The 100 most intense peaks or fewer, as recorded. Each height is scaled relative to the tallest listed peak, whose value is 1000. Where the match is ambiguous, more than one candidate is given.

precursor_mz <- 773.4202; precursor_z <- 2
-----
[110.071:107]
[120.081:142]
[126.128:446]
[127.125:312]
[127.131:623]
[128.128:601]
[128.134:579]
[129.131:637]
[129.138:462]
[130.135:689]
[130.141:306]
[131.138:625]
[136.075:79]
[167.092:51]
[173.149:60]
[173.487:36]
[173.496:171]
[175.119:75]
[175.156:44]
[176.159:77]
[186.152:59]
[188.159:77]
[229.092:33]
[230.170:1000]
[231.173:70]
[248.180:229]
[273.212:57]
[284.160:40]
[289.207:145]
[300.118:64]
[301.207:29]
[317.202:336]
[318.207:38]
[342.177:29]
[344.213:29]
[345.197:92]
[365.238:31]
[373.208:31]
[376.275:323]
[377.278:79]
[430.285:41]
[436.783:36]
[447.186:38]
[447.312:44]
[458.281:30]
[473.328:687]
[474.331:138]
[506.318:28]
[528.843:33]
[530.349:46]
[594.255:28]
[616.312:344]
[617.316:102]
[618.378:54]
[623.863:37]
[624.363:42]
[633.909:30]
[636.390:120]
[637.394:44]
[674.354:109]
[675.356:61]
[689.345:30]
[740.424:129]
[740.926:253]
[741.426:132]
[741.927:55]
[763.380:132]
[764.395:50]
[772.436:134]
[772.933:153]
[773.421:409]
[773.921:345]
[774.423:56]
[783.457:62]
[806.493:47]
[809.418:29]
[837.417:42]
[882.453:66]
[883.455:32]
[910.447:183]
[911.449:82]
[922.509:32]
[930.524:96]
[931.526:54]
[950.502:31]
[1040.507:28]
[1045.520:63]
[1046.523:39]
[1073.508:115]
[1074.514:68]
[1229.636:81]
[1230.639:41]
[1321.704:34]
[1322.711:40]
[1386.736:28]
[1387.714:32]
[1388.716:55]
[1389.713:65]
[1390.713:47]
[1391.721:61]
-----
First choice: (+229.16)-SPSDFFYPK(+229.16)
Assignment confidence: secure
Calculated mass: 1544.8281 Da
Mass error: -1.4 ppm
Share of listed intensity explained: 76%
Measured neutral mass: 1544.826 Da
Order not shown by the fragments: P2-D4
Explained peaks: Imm-F (120.081), reporter (126.128), reporter (127.125), reporter (127.131), reporter (128.128), reporter (128.134), reporter (129.131), reporter (129.138), reporter (130.135), reporter (130.141), reporter (131.138), Imm-Y (136.075), whole tag (230.170), whole tag iso1 (231.173), a1+ (289.207), internal PSD (300.118), b1+ (317.202), b1+ iso1 (318.207), y1+ (376.275), y1+ iso1 (377.278), internal PSDF (447.186), y2+ (473.328), y2+ iso1 (474.331), internal PSDFF (594.255), b4+ (616.312), b4+ iso1 (617.316), y3-H2O+ (618.378), y3+ (636.390), y3+ iso1 (637.394), b5+ (763.380), prec++ (773.421), prec++ iso1 (773.921), prec++ iso2 (774.423), y4+ (783.457), a6+ (882.453), a6+ iso1 (883.455), b6+ (910.447), b6+ iso1 (911.449), y5+ (930.524), y5+ iso1 (931.526), a7+ (1045.520), a7+ iso1 (1046.523), b7+ (1073.508), b7+ iso1 (1074.514), y8+ (1229.636), y8+ iso1 (1230.639)

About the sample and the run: In terms of species, the sample is from Sus scrofa domesticus. The study asks how low cumulative doses of doxorubicin affect the myocardium of pigs with pre-existing left ventricular pressure overload from aortic banding. Sixteen pigs were split into control, doxorubicin, banding and banding plus doxorubicin groups, and the heart tissue was analysed by TMT10plex quantitative proteomics, with groups mixed within each multiplex run. Sample details: strain: Large White; material: myocardial tissue. The peptides come from proteins digested with trypsin. The spectra come from Orbitrap Fusion, and fragmentation was by HCD.